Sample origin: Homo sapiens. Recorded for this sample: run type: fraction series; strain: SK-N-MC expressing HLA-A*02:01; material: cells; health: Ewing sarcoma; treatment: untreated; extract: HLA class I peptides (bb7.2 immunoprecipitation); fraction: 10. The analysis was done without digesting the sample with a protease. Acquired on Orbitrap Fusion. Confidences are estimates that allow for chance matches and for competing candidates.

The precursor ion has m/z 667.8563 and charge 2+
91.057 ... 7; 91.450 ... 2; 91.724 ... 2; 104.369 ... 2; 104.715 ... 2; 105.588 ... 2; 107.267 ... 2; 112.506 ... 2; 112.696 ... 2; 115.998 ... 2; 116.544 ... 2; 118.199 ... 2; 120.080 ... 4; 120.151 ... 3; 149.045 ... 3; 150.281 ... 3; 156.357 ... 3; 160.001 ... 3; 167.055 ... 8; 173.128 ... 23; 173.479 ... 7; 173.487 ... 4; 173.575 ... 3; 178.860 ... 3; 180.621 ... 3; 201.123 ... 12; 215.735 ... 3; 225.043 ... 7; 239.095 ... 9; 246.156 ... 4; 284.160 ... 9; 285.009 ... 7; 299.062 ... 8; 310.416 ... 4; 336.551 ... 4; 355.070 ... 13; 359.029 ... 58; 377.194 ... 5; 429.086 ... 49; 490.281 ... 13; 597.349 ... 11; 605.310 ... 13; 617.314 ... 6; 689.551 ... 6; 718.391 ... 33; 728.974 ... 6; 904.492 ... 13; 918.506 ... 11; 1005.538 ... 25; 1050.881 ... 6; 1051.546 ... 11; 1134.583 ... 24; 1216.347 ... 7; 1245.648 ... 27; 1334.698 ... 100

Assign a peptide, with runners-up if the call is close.
SLESSLIDIMRA - 99%

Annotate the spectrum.
m/z 173.13: a2
m/z 201.12: b2
m/z 246.16: y2
m/z 377.19: y3
m/z 490.28: y4
m/z 605.31: y5
m/z 617.31: b6
m/z 718.39: y6
m/z 918.51: y8
m/z 1005.54: y9
m/z 1134.58: y10
m/z 1245.65: b11
m/z 1334.70: p

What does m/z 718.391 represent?
Ion: y6. m/z: 718.391. Corresponds to the last 6 residues (IDIMRA), charge 1+.